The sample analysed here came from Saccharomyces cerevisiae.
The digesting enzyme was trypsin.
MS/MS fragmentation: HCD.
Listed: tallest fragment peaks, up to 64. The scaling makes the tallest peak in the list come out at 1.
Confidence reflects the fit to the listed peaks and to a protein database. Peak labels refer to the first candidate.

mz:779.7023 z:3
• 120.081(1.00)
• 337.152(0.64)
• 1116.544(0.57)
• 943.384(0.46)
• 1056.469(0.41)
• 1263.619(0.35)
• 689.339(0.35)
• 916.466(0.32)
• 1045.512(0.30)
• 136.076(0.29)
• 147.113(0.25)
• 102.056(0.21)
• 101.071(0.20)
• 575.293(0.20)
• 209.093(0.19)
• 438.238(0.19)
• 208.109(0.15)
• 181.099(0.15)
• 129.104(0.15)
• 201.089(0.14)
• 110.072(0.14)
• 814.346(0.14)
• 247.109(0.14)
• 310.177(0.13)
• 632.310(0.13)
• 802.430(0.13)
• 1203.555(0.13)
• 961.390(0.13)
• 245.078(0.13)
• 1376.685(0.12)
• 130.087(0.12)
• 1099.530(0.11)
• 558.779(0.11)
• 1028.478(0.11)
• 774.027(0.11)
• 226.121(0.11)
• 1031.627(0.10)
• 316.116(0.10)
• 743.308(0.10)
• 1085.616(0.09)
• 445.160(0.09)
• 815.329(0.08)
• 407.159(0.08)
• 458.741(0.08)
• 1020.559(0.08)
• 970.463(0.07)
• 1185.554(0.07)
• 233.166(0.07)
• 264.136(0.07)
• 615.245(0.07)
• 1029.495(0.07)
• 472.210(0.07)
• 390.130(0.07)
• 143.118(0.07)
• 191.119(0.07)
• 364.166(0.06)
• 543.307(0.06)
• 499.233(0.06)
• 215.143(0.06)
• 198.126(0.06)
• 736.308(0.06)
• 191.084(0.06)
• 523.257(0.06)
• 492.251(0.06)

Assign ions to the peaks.
y1 147.11 | y2 310.18 | y4 438.24 | y5 575.29 | y6 689.34 | y7 802.43 | y8 916.47 | y8 2+ 458.74 | y9 1045.51 | y9 2+ 523.26 | y10 1116.54 | y10 2+ 558.78 | y11 1263.62 | y11 2+ 632.31 | y12 1376.69 | b2 226.12 | b8 961.39 | y1-H2O 129.10 | y1-NH3 130.09 | y9-NH3 1028.48 | y10-NH3 1099.53 | b2-H2O 208.11 | b2-NH3 209.09 | b3-NH3 337.15 | b4-H2O 499.23 | b5-NH3 615.25 | b6-H2O 743.31 | b7-H2O 814.35 | b7-NH3 815.33 | b8-H2O 943.38 | b10-H2O 1203.56 | a1 101.07 | a2 198.13 | parent-NH3 3+ 774.03 | int EA 201.09 | int DE 245.08 | int DEA 316.12 | int QYD 407.16 | int DEAE 445.16 | E immonium 102.06 | H immonium 110.07 | F immonium 120.08 | Y immonium 136.08

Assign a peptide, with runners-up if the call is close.
QPQYDEAELFAENINHGAYK
ID confidence: 0.99

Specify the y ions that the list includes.
y1, y2, y4, y5, y6, y7, y8, y9, y10, y11 and y12.

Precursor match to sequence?
The calculated m/z is 779.6976, so the error is +6.0 ppm.

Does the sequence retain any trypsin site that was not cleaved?
The peptide contains none.